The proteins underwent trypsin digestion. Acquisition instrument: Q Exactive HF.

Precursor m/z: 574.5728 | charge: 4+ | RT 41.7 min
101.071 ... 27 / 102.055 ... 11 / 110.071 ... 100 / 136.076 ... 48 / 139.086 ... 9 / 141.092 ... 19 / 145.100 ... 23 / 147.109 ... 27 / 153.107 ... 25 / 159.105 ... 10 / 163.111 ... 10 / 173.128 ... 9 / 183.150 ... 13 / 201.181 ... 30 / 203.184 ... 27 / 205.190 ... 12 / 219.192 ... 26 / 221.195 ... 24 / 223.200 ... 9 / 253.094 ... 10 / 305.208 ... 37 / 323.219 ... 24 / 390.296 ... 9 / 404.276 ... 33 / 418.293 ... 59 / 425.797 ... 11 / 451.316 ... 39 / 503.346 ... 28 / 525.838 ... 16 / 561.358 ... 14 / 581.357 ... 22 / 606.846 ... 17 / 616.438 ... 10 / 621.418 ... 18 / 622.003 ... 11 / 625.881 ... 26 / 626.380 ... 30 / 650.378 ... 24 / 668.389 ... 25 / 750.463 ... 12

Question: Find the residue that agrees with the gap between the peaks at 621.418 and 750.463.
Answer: Peak-to-peak difference 129.045; matches glutamate (E), residue mass 129.043.

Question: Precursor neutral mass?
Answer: Subtract 1.00728 from the m/z and multiply the result by 4: 2294.262 Da.

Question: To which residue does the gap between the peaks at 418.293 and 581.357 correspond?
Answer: The gap comes to 163.064. The residue that fits is tyrosine (Y), residue mass 163.063.

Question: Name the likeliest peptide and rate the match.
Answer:
1. [+304.2054]-IYSLSSQPIDHEGIK[+304.2054] | 99%

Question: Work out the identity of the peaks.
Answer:
101.071  immonium Q
102.055  immonium E
110.071  immonium H
136.076  immonium Y
390.296  a1
418.293  b1
451.316  y1
581.357  b2
606.846  y8^2+
621.418  y3
650.378  b3-H2O
668.389  b3
750.463  y4

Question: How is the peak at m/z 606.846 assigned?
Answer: You are looking at y8^2+ at m/z 606.846, which corresponds to the last 8 residues (PIDHEGIK), charge 2+.

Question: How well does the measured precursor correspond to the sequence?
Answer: Calculated m/z: 574.5756; error: -4.8 ppm.

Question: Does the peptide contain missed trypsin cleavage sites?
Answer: No missed sites.

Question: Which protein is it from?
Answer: Phosphofurin acidic cluster sorting protein 1 (PACS1, A0A8C2R5D6), residues 250 to 264.